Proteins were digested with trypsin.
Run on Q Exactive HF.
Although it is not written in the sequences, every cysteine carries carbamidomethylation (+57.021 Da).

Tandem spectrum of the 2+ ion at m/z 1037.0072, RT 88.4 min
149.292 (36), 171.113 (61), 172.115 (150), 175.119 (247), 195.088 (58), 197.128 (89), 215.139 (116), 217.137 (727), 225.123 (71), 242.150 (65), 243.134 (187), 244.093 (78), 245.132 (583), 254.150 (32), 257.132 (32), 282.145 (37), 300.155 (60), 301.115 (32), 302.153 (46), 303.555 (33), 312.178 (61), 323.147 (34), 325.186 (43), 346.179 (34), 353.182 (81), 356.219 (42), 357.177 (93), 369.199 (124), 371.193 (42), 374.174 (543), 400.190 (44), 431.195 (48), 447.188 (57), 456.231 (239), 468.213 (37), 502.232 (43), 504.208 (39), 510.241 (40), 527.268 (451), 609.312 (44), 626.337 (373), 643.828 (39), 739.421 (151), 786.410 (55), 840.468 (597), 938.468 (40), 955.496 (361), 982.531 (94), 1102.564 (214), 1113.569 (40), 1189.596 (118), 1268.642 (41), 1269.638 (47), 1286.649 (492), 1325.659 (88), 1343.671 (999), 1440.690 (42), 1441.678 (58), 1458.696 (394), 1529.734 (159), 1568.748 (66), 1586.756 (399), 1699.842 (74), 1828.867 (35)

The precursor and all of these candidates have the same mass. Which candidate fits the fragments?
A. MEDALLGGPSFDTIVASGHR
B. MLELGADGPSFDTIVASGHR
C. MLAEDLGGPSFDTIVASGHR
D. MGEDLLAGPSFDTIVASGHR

Choice B, MLELGADGPSFDTIVASGHR. Matched ions (b and y): 14 for A, 21 for B, 16 for C and 14 for D.

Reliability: 0.99
Assignments:
  175.119 y1
  312.178 y2
  369.199 y3
  456.231 y4
  527.268 y5
  626.337 y6
  739.421 y7
  840.468 y8
  955.496 y9
  1102.564 y10
  1189.596 y11
  1286.649 y12
  643.828 y12^2
  1343.671 y13
  1458.696 y14
  1529.734 y15
  1586.756 y16
  1699.842 y17
  1828.867 y18
  245.132 b2
  374.174 b3
  510.241 y5-NH3
  609.312 y6-NH3
  938.468 y9-NH3
  1268.642 y12-H2O
  1325.659 y13-H2O
  1440.690 y14-H2O
  1441.678 y14-NH3
  1568.748 y16-H2O
  217.137 a2
  346.179 a3
  171.113 int LG
  195.088 int GH
  197.128 int TI-H2O
  215.139 int TI
  225.123 int LE-H2O
  242.150 int LGA
  243.134 int LE
  244.093 int GAD
  282.145 int ELG-H2O
  300.155 int ELG
  301.115 int GADG
  356.219 int LEL
  357.177 int LGAD
  371.193 int ELGA
  447.188 int PSFD
  1269.638 y12-H2O isotope